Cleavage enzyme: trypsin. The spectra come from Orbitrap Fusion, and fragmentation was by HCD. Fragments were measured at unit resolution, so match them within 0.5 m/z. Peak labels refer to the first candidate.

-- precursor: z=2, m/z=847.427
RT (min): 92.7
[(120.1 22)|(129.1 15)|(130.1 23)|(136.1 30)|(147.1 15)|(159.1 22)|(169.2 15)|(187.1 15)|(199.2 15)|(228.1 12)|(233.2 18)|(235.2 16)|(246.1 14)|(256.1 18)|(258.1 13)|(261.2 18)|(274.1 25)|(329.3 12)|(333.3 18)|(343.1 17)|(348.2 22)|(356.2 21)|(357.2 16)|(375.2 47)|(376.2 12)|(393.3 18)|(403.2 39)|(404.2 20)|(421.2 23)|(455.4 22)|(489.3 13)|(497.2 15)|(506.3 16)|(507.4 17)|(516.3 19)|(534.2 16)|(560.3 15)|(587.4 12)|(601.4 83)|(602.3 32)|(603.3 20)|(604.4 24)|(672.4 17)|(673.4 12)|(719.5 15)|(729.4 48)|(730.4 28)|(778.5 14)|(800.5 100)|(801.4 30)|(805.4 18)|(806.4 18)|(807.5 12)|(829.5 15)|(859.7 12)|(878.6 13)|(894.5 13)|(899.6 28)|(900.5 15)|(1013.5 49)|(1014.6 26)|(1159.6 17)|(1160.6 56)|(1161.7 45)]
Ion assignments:
ion	m/z
y1	147.1
y3	375.2
y5	601.4
y6	672.4
y7	729.4
y8	800.5
y9	899.6
y10	1013.5
y10++	507.4
y11	1160.6
b2	187.1
b3	274.1
b4	421.2
b5	534.2
b8	894.5
y1-H2O	129.1
y1-NH3	130.1
y2-H2O	228.1
b2-H2O	169.2
b3-H2O	256.1
b4-H2O	403.2
b5-H2O	516.3
b7-NH3	778.5
a2	159.1
a4	393.3
a5	506.3
a3 or y2	246.1
imm(F)	120.1
y3 13C	376.2
y5 13C	602.3
y7 13C	730.4
y8 13C	801.4
y9 13C	900.5
y10 13C	1014.6
y11 13C	1161.7
Shortlist:
#1 ADSFIFNVAGAPEEVK (prob. 99%)
Observed mass: 1692.839 Da
Stretches of unproven order: A1-D2, P12-E13, E14-V15